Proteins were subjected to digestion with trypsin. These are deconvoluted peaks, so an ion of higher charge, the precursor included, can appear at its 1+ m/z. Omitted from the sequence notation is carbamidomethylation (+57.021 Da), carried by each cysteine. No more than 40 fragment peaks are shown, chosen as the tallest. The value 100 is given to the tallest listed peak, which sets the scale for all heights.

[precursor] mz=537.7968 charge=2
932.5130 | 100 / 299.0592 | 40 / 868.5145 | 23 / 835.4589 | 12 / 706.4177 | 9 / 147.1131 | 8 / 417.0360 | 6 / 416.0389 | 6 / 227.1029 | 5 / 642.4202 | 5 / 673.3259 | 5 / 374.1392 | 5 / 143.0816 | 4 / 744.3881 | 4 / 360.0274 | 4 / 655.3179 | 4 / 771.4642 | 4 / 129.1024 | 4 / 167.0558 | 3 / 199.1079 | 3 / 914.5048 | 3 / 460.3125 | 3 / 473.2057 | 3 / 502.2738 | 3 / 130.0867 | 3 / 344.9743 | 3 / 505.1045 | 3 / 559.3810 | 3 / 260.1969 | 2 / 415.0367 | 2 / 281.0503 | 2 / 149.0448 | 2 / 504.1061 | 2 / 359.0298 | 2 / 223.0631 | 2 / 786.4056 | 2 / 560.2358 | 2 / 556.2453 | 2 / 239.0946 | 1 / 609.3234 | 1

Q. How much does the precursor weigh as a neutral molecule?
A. Multiplying (m/z − 1.00728) by 2 gives a neutral mass of 1073.579 Da.

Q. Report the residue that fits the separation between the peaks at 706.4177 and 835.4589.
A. The difference is 129.0412, which corresponds to glutamate (E), residue mass 129.0426.

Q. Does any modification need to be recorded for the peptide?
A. Yes. On the peptide: oxidation on M5.

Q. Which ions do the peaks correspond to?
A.
m/z 129.1024: y1-H2O
m/z 130.0867: y1-NH3
m/z 143.0816: b2
m/z 147.1131: y1
m/z 199.1079: int(PE-CO)
m/z 227.1029: int(PE)
m/z 260.1969: y2
m/z 374.1392: int(PEM[Oxidation])
m/z 460.3125: y4
m/z 473.2057: int(PEM[Oxidation]V)
m/z 502.2738: y9^2
m/z 559.3810: y5
m/z 560.2358: int(PEM[Oxidation]VS)
m/z 642.4202: y6-CH4SO
m/z 673.3259: int(PEM[Oxidation]VSL)
m/z 706.4177: y6
m/z 771.4642: y7-CH4SO
m/z 835.4589: y7
m/z 868.5145: y8-CH4SO
m/z 914.5048: y8-H2O
m/z 932.5130: y8

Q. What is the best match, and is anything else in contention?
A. AAPEM[Oxidation]VSLIK - confident, 99%

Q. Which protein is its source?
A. glutaryl-CoA dehydrogenase (ETF) (LOC113498745, A0A7E5W243, Trichoplusia ni), residues 350 to 359.